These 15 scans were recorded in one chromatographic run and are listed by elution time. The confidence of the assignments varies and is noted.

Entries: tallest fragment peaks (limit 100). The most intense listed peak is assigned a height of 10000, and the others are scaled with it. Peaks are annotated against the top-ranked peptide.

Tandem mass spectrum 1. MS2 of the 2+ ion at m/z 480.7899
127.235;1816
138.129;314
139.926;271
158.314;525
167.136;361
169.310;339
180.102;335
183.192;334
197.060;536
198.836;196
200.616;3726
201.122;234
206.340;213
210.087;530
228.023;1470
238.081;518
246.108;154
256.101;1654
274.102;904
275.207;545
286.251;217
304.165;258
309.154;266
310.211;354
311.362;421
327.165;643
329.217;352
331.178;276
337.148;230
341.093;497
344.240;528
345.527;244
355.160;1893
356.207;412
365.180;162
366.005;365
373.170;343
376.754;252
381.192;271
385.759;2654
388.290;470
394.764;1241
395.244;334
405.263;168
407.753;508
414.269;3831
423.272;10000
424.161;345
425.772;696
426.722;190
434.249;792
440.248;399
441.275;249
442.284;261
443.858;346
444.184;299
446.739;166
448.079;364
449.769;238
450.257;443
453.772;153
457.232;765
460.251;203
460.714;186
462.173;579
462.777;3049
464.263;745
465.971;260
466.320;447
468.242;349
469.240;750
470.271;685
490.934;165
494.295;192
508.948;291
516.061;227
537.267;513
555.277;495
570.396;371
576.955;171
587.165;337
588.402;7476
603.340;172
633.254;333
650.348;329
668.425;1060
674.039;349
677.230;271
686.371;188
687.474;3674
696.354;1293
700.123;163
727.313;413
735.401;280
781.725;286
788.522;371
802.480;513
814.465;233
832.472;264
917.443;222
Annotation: 275.207: y2 | 388.290: y3 | 588.402: y5 | 687.474: y6 | 344.240: y6 2+ | 788.522: y7 | 394.764: y7 2+ | 423.272: y8 2+ | 274.102: b3 | 373.170: b4 | 686.371: b7 | 814.465: b8 | 570.396: y5-H2O | 385.759: y7-H2O 2+ | 414.269: y8-H2O 2+ | 355.160: b4-H2O | 468.242: b5-H2O | 555.277: b6-H2O | 246.108: a3 | 201.122: int(TV) | 329.217: int(SLK)
Best hit: DGTVISLKK
Probability correct: 99%
Molecular formula: C42H77N11O14 | Calculated monoisotopic mass: 959.5651 Da | Matched intensity: 48% | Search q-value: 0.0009 | Measured neutral mass: 959.565 Da | Order taken from the database: I5-S6

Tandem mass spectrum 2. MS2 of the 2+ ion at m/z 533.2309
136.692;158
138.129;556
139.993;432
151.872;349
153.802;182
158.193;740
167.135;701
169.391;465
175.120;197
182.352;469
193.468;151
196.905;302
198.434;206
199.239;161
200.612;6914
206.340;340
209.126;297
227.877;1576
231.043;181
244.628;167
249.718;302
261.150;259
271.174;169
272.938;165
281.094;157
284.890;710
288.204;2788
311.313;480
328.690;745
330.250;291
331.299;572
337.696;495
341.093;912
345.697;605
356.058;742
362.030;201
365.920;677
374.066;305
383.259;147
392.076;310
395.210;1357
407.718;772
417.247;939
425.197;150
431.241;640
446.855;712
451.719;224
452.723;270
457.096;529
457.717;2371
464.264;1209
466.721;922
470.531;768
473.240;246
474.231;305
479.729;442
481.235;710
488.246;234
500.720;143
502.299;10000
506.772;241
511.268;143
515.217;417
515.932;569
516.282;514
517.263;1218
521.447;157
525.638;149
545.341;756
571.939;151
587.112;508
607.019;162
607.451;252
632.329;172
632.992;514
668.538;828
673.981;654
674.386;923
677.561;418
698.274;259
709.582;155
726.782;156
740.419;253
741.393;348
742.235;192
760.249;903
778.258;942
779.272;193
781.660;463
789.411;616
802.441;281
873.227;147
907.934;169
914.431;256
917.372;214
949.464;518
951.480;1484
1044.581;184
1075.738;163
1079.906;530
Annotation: 175.120: y1 | 288.204: y2 | 417.247: y3 | 545.341: y4 | 674.386: y5 | 337.696: y5 2+ | 789.411: y6 | 395.210: y6 2+ | 452.723: y7 2+ | 392.076: b3 | 778.258: b6 | 271.174: y2-NH3 | 328.690: y5-H2O 2+ | 374.066: b3-H2O | 760.249: b6-H2O
Best hit: C[+58.0055]DDEKELR
Probability correct: 90%
Measured neutral mass: 1064.447 Da

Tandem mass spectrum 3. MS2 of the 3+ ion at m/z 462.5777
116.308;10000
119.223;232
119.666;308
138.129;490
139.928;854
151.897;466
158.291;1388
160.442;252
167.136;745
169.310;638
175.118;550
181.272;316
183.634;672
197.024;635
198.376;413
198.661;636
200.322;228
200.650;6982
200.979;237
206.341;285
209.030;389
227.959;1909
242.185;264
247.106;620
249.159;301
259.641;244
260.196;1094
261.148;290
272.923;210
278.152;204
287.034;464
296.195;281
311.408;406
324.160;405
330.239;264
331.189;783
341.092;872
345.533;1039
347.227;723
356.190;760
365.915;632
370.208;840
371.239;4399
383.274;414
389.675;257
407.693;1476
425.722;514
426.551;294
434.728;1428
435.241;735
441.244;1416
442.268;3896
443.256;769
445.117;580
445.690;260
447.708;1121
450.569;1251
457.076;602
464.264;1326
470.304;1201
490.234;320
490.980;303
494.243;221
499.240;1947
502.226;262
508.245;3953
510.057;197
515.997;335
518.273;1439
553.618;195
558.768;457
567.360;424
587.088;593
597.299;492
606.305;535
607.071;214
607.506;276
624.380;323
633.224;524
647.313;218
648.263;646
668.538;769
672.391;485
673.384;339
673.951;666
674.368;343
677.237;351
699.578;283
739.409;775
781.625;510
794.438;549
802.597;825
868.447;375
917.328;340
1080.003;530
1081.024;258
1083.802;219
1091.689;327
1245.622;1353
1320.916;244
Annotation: 175.118: y1 | 371.239: y3 | 518.273: y4 | 259.641: y4 2+ | 647.313: y5 | 324.160: y5 2+ | 502.226: y9 2+ | 558.768: y10 2+ | 383.274: b3 | 567.360: b5 | 624.380: b6 | 739.409: b7 | 370.208: b7 2+ | 868.447: b8 | 434.728: b8 2+ | 508.245: b9 2+ | 606.305: b11 2+ | 425.722: b8-H2O 2+ | 499.240: b9-H2O 2+ | 597.299: b11-H2O 2+ | 441.244: precursor-CH4SO 3+
Best hit: IRLPSGDEM(+15.99)PVR
Probability correct: 99%
Molecular formula: C58H100N18O19S | Calculated monoisotopic mass: 1384.7133 Da | Matched intensity: 25% | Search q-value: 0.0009 | Measured neutral mass: 1384.711 Da | Order taken from the database: I1-R2, P4-S5, P10-V11

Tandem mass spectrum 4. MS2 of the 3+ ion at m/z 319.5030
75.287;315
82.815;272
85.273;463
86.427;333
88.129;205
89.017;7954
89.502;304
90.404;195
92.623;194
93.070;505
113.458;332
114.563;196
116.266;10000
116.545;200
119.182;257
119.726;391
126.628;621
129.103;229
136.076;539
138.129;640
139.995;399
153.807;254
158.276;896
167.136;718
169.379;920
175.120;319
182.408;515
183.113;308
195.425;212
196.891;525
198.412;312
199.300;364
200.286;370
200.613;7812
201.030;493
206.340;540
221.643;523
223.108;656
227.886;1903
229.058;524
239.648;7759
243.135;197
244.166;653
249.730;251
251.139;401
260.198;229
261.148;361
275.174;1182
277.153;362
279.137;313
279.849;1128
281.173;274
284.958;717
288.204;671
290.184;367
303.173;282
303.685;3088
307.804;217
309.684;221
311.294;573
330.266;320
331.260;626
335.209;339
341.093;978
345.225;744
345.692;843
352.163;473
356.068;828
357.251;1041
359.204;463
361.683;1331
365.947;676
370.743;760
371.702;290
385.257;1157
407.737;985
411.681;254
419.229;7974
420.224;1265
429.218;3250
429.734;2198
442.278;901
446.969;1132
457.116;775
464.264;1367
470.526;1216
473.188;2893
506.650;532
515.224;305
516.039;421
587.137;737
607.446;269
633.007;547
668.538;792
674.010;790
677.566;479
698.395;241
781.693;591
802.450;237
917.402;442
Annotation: 175.120: y1 | 288.204: y2 | 345.225: y3 | 442.278: y4 | 221.643: y4 2+ | 303.173: y5 2+ | 371.702: y6 2+ | 429.218: y7 2+ | 352.163: b3 | 515.224: b4 | 136.076: imm. Y
Best hit: VDHYPGLR
Probability correct: 90%
Molecular formula: C43H65N13O12 | Calculated monoisotopic mass: 955.4876 Da | Matched intensity: 8% | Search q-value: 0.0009 | Source protein: Vitellogenin domain-containing protein (101743290, A0A8R2M810) | Position in protein: 2355-2362 | Measured neutral mass: 955.487 Da | Order taken from the database: none

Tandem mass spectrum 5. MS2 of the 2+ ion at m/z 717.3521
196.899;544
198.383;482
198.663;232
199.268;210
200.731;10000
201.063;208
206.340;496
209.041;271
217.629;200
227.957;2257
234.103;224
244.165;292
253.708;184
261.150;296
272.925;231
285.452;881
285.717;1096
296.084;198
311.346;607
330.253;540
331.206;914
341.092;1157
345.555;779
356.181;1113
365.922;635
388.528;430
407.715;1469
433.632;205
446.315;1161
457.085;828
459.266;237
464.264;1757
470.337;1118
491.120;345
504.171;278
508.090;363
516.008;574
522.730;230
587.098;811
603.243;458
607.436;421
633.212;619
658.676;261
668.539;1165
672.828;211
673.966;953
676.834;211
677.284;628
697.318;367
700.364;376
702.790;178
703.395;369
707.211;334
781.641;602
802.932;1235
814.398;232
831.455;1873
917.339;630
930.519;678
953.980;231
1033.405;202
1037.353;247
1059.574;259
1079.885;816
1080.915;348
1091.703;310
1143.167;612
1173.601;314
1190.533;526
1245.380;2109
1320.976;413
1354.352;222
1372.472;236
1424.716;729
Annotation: 244.165: y2 | 703.395: y7 | 831.455: y9 | 930.519: y10 | 1059.574: y11 | 1173.601: y13 | 504.171: b5 | 603.243: b6 | 1190.533: b13 | 407.715: y9-NH3 2+
Best hit: C[+58.0055]VGGEVGATSSLAPK
Probability correct: 90%
Source protein: Large ribosomal subunit protein uL11 (RpL12, Q5UAS7) | Position in protein: 17-31 | Measured neutral mass: 1432.690 Da

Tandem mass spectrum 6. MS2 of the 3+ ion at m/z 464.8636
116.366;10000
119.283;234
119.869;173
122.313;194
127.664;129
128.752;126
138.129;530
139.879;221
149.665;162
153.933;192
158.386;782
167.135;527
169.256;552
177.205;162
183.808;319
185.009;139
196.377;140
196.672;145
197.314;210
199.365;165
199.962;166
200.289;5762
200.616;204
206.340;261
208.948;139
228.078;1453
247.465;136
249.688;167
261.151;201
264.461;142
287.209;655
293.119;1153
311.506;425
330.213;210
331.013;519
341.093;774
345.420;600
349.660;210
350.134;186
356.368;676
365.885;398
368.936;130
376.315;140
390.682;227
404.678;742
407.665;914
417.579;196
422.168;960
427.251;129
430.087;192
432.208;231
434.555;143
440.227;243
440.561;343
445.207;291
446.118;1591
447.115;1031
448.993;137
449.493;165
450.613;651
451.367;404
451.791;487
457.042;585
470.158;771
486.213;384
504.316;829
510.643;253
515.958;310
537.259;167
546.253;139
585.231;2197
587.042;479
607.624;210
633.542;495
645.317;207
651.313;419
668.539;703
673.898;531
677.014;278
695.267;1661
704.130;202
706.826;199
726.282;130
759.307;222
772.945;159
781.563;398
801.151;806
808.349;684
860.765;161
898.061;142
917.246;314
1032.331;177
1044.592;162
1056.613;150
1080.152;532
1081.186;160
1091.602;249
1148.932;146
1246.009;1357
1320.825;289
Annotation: 422.168: y4 | 585.231: y5 | 293.119: y5 2+ | 349.660: y6 2+ | 695.267: b5 | 808.349: b6 | 404.678: b6 2+ | 486.213: b7 2+
Best hit: KC[+58.0055]EEFIYGGC[+58.0055]K
Probability correct: 80%
Measured neutral mass: 1391.569 Da

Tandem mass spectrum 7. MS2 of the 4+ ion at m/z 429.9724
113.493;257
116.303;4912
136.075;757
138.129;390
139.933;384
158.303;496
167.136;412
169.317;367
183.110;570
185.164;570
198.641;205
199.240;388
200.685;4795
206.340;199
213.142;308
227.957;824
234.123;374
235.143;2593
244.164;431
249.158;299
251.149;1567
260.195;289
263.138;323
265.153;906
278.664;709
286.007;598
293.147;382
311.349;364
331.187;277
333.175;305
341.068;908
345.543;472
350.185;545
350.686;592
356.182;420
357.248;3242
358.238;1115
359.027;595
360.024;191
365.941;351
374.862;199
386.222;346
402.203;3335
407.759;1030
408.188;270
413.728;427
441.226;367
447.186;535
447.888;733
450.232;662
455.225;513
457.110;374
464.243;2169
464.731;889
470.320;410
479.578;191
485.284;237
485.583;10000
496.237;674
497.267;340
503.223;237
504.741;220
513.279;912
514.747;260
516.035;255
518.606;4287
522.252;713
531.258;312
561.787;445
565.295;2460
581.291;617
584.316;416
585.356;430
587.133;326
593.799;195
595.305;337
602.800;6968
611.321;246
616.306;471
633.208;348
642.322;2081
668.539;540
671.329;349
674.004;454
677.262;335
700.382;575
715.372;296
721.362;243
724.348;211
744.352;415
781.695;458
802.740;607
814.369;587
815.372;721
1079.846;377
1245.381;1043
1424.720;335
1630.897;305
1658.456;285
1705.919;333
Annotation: 333.175: y3 | 496.237: y4 | 595.305: y5 | 724.348: y6 | 504.741: y8 2+ | 602.800: y10 2+ | 402.203: y10 3+ | 671.329: y11 2+ | 447.888: y11 3+ | 485.583: y12 3+ | 518.606: y13 3+ | 263.138: b2 | 513.279: b4 | 497.267: b8 2+ | 561.787: b9 2+ | 374.862: b9 3+ | 611.321: b10 2+ | 721.362: b12 2+ | 593.799: y10-H2O 2+ | 235.143: a2 | 485.284: a4 | 136.075: imm. Y
Best hit: YVLHPVFHEVYGEK
Probability correct: 99%
Molecular formula: C83H117N19O21 | Calculated monoisotopic mass: 1715.8671 Da | Matched intensity: 38% | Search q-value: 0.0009 | Source protein: Transferrin (692564, O97158) | Position in protein: 437-450 | Measured neutral mass: 1715.860 Da | Order taken from the database: P5-V6, F7-H8, E13-K14

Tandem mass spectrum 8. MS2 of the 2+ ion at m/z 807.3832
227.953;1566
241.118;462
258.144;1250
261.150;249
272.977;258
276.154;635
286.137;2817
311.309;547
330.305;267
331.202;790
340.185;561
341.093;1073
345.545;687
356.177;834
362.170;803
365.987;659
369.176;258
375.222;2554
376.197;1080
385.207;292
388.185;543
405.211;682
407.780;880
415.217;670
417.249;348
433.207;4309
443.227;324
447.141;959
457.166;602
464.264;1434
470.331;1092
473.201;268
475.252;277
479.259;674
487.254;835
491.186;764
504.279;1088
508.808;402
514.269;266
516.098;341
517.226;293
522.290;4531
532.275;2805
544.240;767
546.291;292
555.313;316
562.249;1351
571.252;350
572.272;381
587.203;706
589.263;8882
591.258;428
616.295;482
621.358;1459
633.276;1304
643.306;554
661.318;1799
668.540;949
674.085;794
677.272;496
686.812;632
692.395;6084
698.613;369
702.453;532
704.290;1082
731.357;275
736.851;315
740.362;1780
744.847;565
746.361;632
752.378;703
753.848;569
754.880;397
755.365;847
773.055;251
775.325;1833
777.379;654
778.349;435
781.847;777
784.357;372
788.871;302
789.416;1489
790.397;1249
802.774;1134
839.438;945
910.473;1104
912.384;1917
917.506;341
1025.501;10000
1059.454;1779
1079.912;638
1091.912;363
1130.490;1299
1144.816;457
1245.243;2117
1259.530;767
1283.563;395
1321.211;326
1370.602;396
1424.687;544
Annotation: 589.263: y5 | 704.290: y6 | 775.325: y7 | 912.384: y8 | 1059.454: y9 | 1130.490: y10 | 1259.530: y11 | 686.812: y12 2+ | 555.313: b6 | 839.438: b8 | 910.473: b9 | 1025.501: b10 | 1283.563: b12 | 1370.602: b13 | 571.252: y5-H2O | 633.276: b12-H2O 2+
Best hit: AAVLEAFHADPC[+58.0055]SPK
Probability correct: 90%
Measured neutral mass: 1612.752 Da

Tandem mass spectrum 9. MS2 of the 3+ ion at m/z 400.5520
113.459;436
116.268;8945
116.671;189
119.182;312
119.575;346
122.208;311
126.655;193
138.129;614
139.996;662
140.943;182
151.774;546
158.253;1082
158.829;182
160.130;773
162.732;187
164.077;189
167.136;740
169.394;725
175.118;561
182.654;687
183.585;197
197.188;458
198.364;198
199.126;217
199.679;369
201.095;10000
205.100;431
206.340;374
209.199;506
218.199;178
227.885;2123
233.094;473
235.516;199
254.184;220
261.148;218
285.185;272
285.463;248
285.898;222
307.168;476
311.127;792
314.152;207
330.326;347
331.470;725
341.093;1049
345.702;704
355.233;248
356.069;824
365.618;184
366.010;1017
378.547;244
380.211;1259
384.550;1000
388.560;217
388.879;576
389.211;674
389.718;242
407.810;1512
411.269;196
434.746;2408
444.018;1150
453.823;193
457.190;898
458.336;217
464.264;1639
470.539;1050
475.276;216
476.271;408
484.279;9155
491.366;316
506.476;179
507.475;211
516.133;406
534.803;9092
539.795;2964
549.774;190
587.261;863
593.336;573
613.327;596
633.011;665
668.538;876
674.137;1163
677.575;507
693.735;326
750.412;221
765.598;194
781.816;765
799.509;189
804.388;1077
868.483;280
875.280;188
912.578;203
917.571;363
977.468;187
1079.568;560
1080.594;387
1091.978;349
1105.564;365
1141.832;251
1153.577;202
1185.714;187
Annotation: 476.271: y4 | 613.327: y5 | 307.168: y5 2+ | 868.483: y8 | 434.746: y8 2+ | 484.279: y9 2+ | 534.803: y10 2+ | 233.094: b2 | 475.276: y9-H2O 2+ | 314.152: b3-H2O | 205.100: a2 | 355.233: int(VAAL)
Best hit: MTVAALHVTEK
Probability correct: 90%
Molecular formula: C52H90N14O16S | Calculated monoisotopic mass: 1198.6380 Da | Matched intensity: 27% | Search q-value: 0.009 | Source protein: Large ribosomal subunit protein eL18 (RpL18, Q5UAS1) | Position in protein: 98-108 | Measured neutral mass: 1198.634 Da | Order taken from the database: A4-L6, V8-K11

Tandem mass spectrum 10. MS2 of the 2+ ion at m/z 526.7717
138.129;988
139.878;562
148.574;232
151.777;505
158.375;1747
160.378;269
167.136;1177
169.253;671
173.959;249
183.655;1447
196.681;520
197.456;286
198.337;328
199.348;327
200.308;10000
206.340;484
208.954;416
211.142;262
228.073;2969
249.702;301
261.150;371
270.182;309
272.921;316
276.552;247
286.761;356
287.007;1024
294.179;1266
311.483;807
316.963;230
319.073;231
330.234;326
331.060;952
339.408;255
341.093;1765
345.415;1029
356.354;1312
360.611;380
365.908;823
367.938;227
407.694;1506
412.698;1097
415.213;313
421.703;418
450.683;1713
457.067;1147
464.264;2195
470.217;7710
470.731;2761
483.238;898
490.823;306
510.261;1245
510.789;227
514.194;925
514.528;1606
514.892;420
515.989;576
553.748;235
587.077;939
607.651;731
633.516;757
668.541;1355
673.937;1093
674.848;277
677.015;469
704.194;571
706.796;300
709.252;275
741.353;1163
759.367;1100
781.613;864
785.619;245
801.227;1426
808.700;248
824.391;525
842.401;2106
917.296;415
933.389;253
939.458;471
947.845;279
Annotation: 294.179: y2 | 741.353: y6 | 842.401: y7 | 421.703: y7 2+ | 939.458: y8 | 211.142: b2 | 759.367: b7 | 824.391: y7-H2O | 412.698: y7-H2O 2+
Best hit: LPTGNFEFK
Probability correct: 90%
Molecular formula: C50H73N11O14 | Calculated monoisotopic mass: 1051.5338 Da | Matched intensity: 11% | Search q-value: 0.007 | Measured neutral mass: 1051.529 Da | Order taken from the database: G4-E7, F8-K9

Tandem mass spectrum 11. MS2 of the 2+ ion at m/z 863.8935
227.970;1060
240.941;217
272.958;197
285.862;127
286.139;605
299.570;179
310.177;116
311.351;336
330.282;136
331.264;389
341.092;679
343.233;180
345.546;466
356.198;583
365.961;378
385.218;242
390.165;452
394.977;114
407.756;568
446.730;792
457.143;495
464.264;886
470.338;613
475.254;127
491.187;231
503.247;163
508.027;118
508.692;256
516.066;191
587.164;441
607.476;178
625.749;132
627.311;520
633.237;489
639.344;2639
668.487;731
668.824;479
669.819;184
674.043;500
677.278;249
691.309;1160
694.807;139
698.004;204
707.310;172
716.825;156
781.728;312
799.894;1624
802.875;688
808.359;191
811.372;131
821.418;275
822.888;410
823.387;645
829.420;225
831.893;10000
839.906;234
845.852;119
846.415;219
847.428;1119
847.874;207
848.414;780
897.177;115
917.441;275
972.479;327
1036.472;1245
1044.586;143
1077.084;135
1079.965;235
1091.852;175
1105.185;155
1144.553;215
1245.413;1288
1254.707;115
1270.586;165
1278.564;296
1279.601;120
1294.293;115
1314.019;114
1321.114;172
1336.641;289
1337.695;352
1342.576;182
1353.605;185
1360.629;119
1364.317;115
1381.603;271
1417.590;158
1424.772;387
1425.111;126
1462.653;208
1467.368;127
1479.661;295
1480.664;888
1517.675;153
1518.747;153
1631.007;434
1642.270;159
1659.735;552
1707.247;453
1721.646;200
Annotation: 310.177: y2 | 691.309: y5 | 1342.576: y10 | 385.218: b3 | 808.359: b6 | 1036.472: b8 | 1270.586: b10 | 1417.590: b11 | 627.311: y5-CH4SO | 1278.564: y10-CH4SO | 972.479: b8-CH4SO | 1353.605: b11-CH4SO | 831.893: precursor-CH4SO 2+
Best hit: RLDM(+15.99)FELDSFM(+15.99)YK
Probability correct: 90%
Molecular formula: C77H115N17O24S2 | Calculated monoisotopic mass: 1725.7742 Da | Matched intensity: 31% | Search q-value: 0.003 | Measured neutral mass: 1725.772 Da | Order taken from the database: R1-D3, M4-E6, L7-D8, S9-F10, Y12-K13

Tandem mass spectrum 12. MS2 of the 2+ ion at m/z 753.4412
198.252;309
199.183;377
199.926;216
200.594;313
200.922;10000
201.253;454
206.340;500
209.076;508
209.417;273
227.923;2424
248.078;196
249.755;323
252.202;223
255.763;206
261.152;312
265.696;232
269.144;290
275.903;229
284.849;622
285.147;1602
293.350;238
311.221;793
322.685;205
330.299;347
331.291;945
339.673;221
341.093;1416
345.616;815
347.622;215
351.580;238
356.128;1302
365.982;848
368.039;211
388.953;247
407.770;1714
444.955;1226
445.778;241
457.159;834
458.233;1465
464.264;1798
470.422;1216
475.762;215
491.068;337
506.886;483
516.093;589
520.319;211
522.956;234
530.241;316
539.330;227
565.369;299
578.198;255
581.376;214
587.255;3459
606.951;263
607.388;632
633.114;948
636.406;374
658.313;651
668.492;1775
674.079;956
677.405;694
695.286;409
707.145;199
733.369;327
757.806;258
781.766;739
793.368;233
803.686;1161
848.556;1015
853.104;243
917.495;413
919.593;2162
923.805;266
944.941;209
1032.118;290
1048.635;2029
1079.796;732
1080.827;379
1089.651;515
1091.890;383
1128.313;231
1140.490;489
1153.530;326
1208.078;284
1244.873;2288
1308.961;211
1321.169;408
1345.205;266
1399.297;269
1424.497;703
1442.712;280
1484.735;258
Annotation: 458.233: y4 | 658.313: y6 | 565.369: b6 | 636.406: b7 | 848.556: b9 | 919.593: b10 | 1048.635: b11
Best hit: AVPLLAAIVAEPDAR
Probability correct: 75%
Measured neutral mass: 1504.868 Da

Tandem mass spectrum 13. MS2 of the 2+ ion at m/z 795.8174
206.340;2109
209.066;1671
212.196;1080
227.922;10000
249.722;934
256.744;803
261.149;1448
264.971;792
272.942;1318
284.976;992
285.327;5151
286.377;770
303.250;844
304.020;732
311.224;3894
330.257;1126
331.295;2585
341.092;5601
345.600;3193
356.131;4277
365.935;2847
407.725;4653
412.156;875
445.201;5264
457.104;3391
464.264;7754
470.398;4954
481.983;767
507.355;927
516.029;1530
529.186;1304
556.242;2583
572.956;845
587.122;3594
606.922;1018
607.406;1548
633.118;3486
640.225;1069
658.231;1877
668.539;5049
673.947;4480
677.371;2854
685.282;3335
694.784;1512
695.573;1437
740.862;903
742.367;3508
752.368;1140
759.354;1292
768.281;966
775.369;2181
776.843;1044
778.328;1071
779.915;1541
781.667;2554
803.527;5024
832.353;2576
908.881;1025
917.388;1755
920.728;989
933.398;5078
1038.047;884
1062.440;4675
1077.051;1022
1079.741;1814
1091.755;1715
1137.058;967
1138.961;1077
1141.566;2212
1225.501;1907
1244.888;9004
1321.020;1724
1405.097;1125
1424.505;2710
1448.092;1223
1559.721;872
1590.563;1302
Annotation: 556.242: y4 | 685.282: y5 | 832.353: y6 | 933.398: y7 | 1062.440: y8 | 1225.501: y9 | 694.784: y10 2+ | 529.186: b4 | 658.231: b5 | 640.225: b5-H2O
Best hit: SDYYETFEFM(+15.99)DK
Probability correct: 90%
Molecular formula: C72H95N13O26S | Calculated monoisotopic mass: 1589.6232 Da | Matched intensity: 14% | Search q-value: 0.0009 | Source protein: Isocitrate dehydrogenase [NADP] (692823, Q2F681) | Position in protein: 386-397 | Measured neutral mass: 1589.620 Da | Order taken from the database: S1-D2, F9-K12

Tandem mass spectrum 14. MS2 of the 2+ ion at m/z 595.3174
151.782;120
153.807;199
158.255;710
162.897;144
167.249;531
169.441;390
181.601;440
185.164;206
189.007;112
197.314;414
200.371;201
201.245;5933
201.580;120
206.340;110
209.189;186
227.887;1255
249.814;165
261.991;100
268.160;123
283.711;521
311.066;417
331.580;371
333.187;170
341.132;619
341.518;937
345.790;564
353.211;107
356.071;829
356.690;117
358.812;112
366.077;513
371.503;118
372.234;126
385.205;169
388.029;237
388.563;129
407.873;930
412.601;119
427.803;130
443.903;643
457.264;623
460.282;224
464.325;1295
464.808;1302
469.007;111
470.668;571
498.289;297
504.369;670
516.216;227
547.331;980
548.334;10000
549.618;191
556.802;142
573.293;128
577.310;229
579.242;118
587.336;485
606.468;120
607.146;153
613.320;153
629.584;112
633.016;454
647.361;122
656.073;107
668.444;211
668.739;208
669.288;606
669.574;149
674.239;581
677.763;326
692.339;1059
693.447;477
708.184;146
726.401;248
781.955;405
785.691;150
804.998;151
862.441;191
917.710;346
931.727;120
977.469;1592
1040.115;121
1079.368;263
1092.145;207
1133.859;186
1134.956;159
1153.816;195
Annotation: 333.187: y3 | 577.310: y5 | 692.339: y6 | 862.441: y8 | 977.469: y9 | 385.205: b4 | 498.289: b5 | 613.320: b6 | 726.401: b7 | 185.164: a2
Best hit: IVDGIDIMTGR
Probability correct: 90%
Molecular formula: C50H88N14O17S | Calculated monoisotopic mass: 1188.6173 Da | Matched intensity: 9% | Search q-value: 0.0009 | Source protein: Uncharacterized protein (A0A8R2M8Z2) | Position in protein: 169-179 | Measured neutral mass: 1188.620 Da | Order taken from the database: I1-V2, T9-R11

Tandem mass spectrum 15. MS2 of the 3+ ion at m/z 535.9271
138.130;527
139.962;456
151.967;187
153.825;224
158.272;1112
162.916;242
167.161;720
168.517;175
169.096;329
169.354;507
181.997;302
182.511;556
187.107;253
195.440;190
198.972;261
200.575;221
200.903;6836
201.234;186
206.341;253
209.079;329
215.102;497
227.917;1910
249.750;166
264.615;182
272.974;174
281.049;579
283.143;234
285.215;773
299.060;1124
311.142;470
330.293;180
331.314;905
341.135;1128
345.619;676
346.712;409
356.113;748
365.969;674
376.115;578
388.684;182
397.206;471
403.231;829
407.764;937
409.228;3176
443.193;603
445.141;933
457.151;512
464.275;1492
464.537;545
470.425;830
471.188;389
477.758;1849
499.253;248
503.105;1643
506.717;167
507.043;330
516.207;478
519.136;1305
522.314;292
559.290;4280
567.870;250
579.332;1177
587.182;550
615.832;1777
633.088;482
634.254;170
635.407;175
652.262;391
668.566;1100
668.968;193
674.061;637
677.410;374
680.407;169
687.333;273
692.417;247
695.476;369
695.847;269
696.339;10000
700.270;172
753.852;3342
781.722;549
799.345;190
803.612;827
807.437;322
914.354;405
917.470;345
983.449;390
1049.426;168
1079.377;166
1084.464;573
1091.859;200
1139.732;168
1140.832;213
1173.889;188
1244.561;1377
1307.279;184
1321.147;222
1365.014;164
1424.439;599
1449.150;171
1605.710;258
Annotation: 409.228: y3 | 522.314: y4 | 579.332: y5 | 692.417: y6 | 346.712: y6 2+ | 807.437: y7 | 477.758: y8 2+ | 559.290: y9 2+ | 615.832: y10 2+ | 696.339: y11 2+ | 753.852: y12 2+ | 215.102: b2 | 376.115: b3 | 652.262: b5 | 914.354: b7 | 1084.464: b9 | 687.333: y11-H2O 2+ | 471.188: b4-H2O | 634.254: b5-H2O | 187.107: a2
Best hit: VDC[+58.0055]LYFDLGLPHR
Probability correct: 90%
Measured neutral mass: 1604.759 Da

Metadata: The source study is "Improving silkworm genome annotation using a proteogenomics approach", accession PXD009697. Taxonomy: Bombyx mori. Cleavage enzyme: trypsin. The measurements were made on LTQ Orbitrap.